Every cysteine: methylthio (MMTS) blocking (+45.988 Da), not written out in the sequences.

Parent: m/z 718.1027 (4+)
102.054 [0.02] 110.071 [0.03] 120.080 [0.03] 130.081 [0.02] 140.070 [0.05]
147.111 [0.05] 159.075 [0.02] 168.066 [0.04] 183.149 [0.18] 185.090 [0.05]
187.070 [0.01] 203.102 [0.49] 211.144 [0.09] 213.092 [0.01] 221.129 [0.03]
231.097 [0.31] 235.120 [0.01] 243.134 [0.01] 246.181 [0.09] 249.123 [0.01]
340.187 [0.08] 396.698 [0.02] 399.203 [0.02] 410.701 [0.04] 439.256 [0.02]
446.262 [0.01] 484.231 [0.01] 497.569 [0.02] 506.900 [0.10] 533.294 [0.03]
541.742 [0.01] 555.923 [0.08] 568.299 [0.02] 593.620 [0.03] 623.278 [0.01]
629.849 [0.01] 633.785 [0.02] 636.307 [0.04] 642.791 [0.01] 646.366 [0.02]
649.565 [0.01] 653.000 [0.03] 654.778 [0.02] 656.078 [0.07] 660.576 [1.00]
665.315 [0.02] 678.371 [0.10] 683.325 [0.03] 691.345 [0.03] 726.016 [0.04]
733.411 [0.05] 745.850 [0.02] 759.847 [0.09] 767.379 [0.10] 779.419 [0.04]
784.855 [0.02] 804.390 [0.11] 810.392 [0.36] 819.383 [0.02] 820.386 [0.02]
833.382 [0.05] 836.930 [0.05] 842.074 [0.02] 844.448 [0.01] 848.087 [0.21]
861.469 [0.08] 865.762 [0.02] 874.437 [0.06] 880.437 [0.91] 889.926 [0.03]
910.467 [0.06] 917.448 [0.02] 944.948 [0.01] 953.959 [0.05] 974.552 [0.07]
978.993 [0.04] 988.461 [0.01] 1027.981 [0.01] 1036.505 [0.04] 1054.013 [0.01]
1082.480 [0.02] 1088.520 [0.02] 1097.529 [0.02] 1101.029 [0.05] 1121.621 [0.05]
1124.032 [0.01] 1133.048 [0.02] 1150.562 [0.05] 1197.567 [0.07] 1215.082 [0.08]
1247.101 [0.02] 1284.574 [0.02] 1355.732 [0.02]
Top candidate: TEPIEVEDHFDTTPHFIQSLSAEVK (99%)
Chemical formula: C128H193N31O44
Monoisotopic mass: 2868.3818 Da
Error: -0.0 ppm
Matched intensity: 76%
Neutral mass: 2868.382 Da
Residues the ladder does not order: T1-E2, S19-L20, A22-E23
Peak annotations:
102.05  imm(E)
110.07  imm(H)
120.08  imm(F)
147.11  y1
159.08  internal SA
183.15  internal PI-CO
203.10  a2
211.14  internal PI
231.10  b2
235.12  internal PH
243.13  internal IE
246.18  y2
340.19  internal EPI
439.26  internal PIEV
446.26  y4
533.29  y5
568.30  internal PIEVE
629.85  y11++
653.00  y17+++
660.58  y23++++
678.37  y12++
683.33  internal PIEVED
691.35  y18+++
733.41  y7
767.38  y20+++
779.42  y14++
810.39  y21+++
836.93  y15++
844.45  y8-NH3
848.09  y22+++
861.47  y8
880.44  y23+++
910.47  y16++
974.55  y9
978.99  y17++
1036.51  y18++
1101.03  y19++
1121.62  y10
1150.56  y20++
1215.08  y21++
1355.73  y12

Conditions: The sample originates from Heligmosomoides polygyrus bakeri. Recorded for this sample: material: excretory-secretory products; time: L4 stage (6 days post infection). Protease: trypsin. Run on LTQ Orbitrap Elite.